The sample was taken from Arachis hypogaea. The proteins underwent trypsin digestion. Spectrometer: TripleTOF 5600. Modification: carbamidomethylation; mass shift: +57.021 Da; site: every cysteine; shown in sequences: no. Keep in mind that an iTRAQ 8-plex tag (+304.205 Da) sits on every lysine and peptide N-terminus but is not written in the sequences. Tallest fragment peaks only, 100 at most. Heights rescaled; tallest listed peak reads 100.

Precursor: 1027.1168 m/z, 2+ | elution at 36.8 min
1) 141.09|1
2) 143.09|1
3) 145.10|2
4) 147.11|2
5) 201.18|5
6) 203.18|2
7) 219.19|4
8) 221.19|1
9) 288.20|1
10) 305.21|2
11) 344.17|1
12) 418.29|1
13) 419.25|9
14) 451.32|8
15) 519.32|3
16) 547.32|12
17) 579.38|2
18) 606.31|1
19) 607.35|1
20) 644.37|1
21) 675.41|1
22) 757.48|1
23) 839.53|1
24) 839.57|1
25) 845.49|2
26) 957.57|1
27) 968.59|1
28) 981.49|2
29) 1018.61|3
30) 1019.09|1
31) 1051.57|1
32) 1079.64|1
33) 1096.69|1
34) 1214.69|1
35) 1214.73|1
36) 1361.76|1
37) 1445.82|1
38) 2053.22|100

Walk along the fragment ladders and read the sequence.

The neutral mass is 2052.219 Da for the 2+ precursor at m/z 1027.1168.

In the y series, reading runs from the C-terminus and begins at water plus a proton (19.018):
y1 451.32: +432.30 = K(+304.21)
y2 579.38: +128.06 = Q
y4 839.53: +260.15 = maybe F + L/I; order not shown
y5 968.59: +129.06 = E
The last y ion falls 1084.64 short of MH+, which corresponds to a gap that this step does not resolve

The b-ion series, read from the N-terminus, with a start of 1.007 (one proton):
b1 419.25: +418.24 = N with the terminal +304.21
b2 547.32: +128.07 = Q
b3 644.37: +97.05 = P
b ion 957.57: +313.20 = a gap that this step does not resolve
b ion 1214.69: +257.12 = maybe A + W, or E + Q; order not shown
b ion 1361.76: +147.07 = F
Whole peptide (MH+, less water) minus the last b ion: 673.46 = a gap that this step does not resolve

b 957.57 plus y 968.59 differs from the neutral mass plus two protons by 128.07 = Q
b 1361.76 plus y 579.38 differs from the neutral mass plus two protons by 113.09 = L/I

Putting the steps together: NQP[313.20]QEFLQK. This is not a full sequence. Leu and Ile weigh the same, so both are written L.

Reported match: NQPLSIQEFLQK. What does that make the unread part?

Gap 313.20 -> LSI (313.200)
Peptide mass: 2052.183 Da (calculated).

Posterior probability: 99%
Identified fragments: 547.32 b2 | 419.25 b1 | 451.32 y1 | 519.32 a2 | 579.38 y2 | 968.59 y5 | 839.53 y4 | 1361.76 b9 | 957.57 b6 | 1214.69 b8 | 644.37 b3